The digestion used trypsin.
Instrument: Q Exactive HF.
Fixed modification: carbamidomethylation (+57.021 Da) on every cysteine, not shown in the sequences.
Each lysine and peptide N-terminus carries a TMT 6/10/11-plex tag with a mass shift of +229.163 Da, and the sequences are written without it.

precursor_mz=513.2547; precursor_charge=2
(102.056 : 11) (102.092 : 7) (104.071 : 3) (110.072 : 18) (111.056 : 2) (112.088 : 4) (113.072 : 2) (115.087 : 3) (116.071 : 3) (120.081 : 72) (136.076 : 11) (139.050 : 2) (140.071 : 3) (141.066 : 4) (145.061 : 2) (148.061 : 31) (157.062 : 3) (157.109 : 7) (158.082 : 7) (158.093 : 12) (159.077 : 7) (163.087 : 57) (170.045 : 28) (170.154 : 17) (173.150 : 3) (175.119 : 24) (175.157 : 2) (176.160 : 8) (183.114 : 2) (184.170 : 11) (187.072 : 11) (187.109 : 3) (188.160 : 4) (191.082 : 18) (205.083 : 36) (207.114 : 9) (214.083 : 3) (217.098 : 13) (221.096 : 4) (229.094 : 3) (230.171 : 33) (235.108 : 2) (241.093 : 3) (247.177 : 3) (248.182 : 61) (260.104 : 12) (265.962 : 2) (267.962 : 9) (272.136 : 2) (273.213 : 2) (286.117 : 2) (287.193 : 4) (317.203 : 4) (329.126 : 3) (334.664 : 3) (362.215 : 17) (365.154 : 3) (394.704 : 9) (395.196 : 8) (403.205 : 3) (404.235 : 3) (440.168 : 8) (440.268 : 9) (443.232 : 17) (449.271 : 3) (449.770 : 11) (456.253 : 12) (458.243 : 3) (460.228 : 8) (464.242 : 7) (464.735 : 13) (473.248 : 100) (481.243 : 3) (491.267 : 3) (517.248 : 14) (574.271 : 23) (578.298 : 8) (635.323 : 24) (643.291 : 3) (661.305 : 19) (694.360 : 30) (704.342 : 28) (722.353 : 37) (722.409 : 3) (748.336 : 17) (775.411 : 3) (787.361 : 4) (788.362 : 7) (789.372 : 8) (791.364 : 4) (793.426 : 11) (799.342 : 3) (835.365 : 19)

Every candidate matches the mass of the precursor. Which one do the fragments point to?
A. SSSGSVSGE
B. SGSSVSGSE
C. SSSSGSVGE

Answer: C, SSSSGSVGE. Matched b and y fragment ions: 6 for A, 2 for B and 8 for C.

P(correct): 99%
Peak assignments: 102.056 -> immonium E; 148.061 -> y1; 187.072 -> y2-H2O; 205.083 -> y2; 230.171 -> cleaved tag; 317.203 -> b1; 404.235 -> b2; 491.267 -> b3; 578.298 -> b4; 635.323 -> b5; 694.360 -> a6; 704.342 -> b6-H2O; 722.353 -> b6